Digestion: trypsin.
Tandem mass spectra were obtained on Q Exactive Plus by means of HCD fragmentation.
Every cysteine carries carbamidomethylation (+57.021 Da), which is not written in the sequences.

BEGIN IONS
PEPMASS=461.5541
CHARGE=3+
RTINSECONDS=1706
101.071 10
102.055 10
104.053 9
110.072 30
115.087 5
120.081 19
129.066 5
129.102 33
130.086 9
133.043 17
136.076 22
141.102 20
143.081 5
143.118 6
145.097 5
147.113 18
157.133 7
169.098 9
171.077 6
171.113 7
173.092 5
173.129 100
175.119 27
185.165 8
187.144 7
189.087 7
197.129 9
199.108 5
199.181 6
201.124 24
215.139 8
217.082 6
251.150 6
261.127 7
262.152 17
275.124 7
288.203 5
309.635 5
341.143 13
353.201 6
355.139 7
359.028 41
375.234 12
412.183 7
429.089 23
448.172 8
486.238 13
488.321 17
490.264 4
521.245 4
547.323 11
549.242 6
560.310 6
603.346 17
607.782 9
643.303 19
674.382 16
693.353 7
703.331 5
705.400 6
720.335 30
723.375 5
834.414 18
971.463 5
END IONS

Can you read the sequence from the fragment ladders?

The precursor ion (m/z 461.5541, charge 3+) has a neutral mass of 1381.640 Da.

Starting from water plus a proton (19.018), the y series reads from the C-terminus:
y1 175.119: +156.101 = R
y2 262.152: +87.033 = S
y3 375.234: +113.082 = L/I
y4 488.321: +113.087 = L/I
y5 603.346: +115.025 = D
y6 674.382: +71.036 = A
y7 834.414: +160.032 = C(+57.02)
y8 971.463: +137.049 = H
Interval from the last y ion to the full peptide (MH+): 411.18 = an open gap

b fragments, read from the N-terminus, starting with one proton (1.007):
b2 169.098: +168.091 = maybe A + P; order not shown
b4 412.183: +243.085 = maybe D + Q, or E + N, or G + W; order not shown
b5 549.242: +137.059 = H

From these steps alone: (168.091 Da)(243.085 Da)HCADLLSR. L stands for leucine or isoleucine, which have the same mass.

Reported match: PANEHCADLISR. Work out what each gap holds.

168.091: PA, 168.090 by calculation
243.085: NE, 243.086 by calculation
Its calculated mass is 1381.641 Da, and the precursor gives 1381.640.

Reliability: 0.99
Matched peaks: y1 at 175.119 | y2 at 262.152 | y3 at 375.234 | y4 at 488.321 | y5 at 603.346 | y6 at 674.382 | y7 at 834.414 | y8 at 971.463 | y8++ at 486.238 | y10++ at 607.782 | y11++ at 643.303 | b2 at 169.098 | b4 at 412.183 | b5 at 549.242 | b5++ at 275.124 | b6++ at 355.139 | b8++ at 448.172 | a2 at 141.102 | a5 at 521.245 | imm E at 102.055 | imm H at 110.072 | imm C(cam) at 133.043